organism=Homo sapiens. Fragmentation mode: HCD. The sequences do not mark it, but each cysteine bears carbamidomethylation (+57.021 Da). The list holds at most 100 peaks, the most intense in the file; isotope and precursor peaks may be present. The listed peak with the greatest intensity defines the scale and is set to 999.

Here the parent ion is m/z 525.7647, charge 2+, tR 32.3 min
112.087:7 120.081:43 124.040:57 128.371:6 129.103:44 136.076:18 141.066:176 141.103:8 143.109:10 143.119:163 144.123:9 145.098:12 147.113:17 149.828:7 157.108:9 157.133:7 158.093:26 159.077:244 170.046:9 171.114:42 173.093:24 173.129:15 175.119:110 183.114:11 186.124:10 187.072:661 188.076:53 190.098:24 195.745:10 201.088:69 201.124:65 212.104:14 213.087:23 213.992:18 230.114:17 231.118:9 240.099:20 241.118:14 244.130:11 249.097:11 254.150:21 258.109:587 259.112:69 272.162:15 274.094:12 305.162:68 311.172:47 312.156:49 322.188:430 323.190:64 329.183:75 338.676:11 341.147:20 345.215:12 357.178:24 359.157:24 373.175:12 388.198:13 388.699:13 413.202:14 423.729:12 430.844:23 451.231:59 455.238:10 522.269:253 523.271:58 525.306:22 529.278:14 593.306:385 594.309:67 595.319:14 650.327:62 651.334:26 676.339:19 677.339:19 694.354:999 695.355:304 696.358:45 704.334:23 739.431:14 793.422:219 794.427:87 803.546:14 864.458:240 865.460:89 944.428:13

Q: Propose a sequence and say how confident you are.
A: GEAVTAAEFR
How sure: 0.99
Next best: -

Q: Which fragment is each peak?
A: 112.087 -> imm R-NH3; 120.081 -> imm F; 143.119 -> int. AV-CO; 144.123 -> int. AV-CO isotope; 145.098 -> int. TA-CO; 157.108 -> y1-H2O; 158.093 -> y1-NH3; 159.077 -> a2; 171.114 -> int. AV; 173.093 -> int. TA; 173.129 -> int. VT-CO; 175.119 -> y1; 183.114 -> int. VT-H2O; 187.072 -> b2; 188.076 -> b2 isotope; 201.088 -> int. EA; 201.124 -> int. VT; 230.114 -> a3; 240.099 -> b3-H2O; 244.130 -> int. TAA; 254.150 -> int. AVT-H2O; 258.109 -> b3; 259.112 -> b3 isotope; 272.162 -> int. AVT; 305.162 -> y2-NH3; 322.188 -> y2; 323.190 -> y2 isotope; 329.183 -> a4; 338.676 -> y6-H2O++; 357.178 -> b4; 373.175 -> int. TAAE; 423.729 -> y8-H2O++; 451.231 -> y3; 522.269 -> y4; 523.271 -> y4 isotope; 593.306 -> y5; 594.309 -> y5 isotope; 676.339 -> y6-H2O; 694.354 -> y6; 695.355 -> y6 isotope; 696.358 -> y6 2nd isotope; 793.422 -> y7; 794.427 -> y7 isotope; 864.458 -> y8; 865.460 -> y8 isotope

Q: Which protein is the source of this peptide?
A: Bone morphogenetic protein 5 (BMP5, P22003), residues 190 to 199 (other genes whose proteins hold it: 3).

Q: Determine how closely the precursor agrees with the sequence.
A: Since the calculated m/z is 525.7644, the error works out to +0.6 ppm.